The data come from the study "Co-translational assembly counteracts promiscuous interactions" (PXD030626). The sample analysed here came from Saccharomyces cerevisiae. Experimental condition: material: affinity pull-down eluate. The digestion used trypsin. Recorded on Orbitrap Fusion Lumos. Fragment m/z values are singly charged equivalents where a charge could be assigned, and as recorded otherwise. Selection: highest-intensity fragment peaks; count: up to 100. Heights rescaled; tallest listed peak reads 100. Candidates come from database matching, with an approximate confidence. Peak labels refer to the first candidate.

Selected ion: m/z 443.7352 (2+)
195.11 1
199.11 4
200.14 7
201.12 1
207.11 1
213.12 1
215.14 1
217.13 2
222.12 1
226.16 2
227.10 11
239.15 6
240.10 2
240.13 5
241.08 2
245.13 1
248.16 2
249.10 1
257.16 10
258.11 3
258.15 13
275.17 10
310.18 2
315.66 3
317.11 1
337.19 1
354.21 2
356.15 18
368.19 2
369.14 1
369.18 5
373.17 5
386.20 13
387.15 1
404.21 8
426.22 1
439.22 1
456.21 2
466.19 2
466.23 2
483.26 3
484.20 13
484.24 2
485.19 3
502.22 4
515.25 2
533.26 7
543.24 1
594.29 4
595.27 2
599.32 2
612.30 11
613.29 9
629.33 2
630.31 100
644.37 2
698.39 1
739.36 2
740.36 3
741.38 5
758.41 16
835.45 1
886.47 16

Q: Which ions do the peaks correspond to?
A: 275.17 = y2, 404.21 = y3, 533.26 = y4, 630.31 = y5, 315.66 = y5++, 758.41 = y6, 257.16 = b3, 354.21 = b4, 483.26 = b5, 612.30 = b6, 740.36 = b7, 258.15 = y2-NH3, 386.20 = y3-H2O, 515.25 = y4-H2O, 613.29 = y5-NH3, 741.38 = y6-NH3, 239.15 = b3-H2O, 240.13 = b3-NH3, 337.19 = b4-NH3, 466.23 = b5-NH3, 594.29 = b6-H2O, 595.27 = b6-NH3, 886.47 = precursor, 199.11 = internal-PE-CO, 200.14 = internal-AK, 226.16 = internal-KP, 227.10 = internal-PE, 240.10 = internal-EQ-H2O, 258.11 = internal-EQ, 356.15 = internal-PEE, 369.14 = internal-EEQ-H2O, 387.15 = internal-EEQ, 484.20 = internal-PEEQ, 484.24 = internal-KPEE

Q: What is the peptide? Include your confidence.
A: GAKPEEQK, probability 99%

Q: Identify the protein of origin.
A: Nucleoporin NSP1 (NSP1, P14907), residues 572 to 579.

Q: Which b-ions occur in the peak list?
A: b3, b4, b5, b6 and b7.

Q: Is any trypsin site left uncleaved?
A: There are none.